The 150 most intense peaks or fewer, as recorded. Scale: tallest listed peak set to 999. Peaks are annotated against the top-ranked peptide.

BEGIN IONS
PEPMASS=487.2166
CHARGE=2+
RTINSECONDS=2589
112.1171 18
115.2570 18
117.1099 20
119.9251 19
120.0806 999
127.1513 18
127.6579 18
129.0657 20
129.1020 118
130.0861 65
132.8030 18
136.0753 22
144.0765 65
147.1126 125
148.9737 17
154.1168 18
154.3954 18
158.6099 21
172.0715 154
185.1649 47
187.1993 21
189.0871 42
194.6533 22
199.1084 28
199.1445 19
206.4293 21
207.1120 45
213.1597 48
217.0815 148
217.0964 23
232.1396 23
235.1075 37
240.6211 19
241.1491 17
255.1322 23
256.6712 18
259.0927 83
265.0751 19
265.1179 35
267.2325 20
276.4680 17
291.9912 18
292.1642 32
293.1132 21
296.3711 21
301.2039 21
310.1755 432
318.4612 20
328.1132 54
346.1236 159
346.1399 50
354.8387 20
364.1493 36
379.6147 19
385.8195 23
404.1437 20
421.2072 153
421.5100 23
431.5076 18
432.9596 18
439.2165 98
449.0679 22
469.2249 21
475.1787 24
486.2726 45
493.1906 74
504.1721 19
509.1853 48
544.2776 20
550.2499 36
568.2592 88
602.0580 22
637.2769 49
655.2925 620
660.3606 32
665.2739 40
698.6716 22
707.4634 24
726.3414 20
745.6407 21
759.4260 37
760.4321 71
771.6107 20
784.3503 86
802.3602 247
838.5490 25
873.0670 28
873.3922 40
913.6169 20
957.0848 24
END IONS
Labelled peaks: y(1) +K = 147.1126, y(2) +Y = 310.1755, y(3) +E = 439.2165, y(4) +E = 568.2592, y(5) +S = 655.2925, y(6) +F = 802.3602, y(7) +A = 873.3922, b(2) +(+43.01)-GA = 172.0715, y(1)-18 = 129.1020, y(1)-17 = 130.0861, y(2)-18 = 292.1642, y(3)-18 = 421.2072, y(4)-18 = 550.2499, y(5)-18 = 637.2769, y(6)-18 = 784.3503, a(2) = 144.0765, int. SE-28 = 189.0871, int. FS-28 = 207.1120, int. SE = 217.0815, int. FS-18 = 217.0964, int. FS = 235.1075, int. EE = 259.0927, int. EY-28 = 265.1179, int. EY = 293.1132, int. SEE-18 = 328.1132, int. SEE = 346.1236, int. FSE-18 = 346.1399, int. FSE = 364.1493, int. FSEE = 493.1906, int. SEEY = 509.1853, Imm-F = 120.0806, Imm-Y = 136.0753
Match: (+43.01)-GAFSEEYK
Confidence in the match: 0.99
Chemical formula: C43H60N10O16 | Calculated mass: 972.4189 Da | Error: -0.2 ppm | Explained intensity: 76% | Bond coverage: 7 of 7 | Source protein: 2',3'-cyclic-nucleotide 3'-phosphodiesterase (CNP, P09543) | Species: Homo sapiens | Neutral mass: 972.419 Da | Order taken from the database: none

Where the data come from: In terms of species, the sample is from Homo sapiens. Proteins were cut into peptides with trypsin. MS/MS fragmentation: HCD.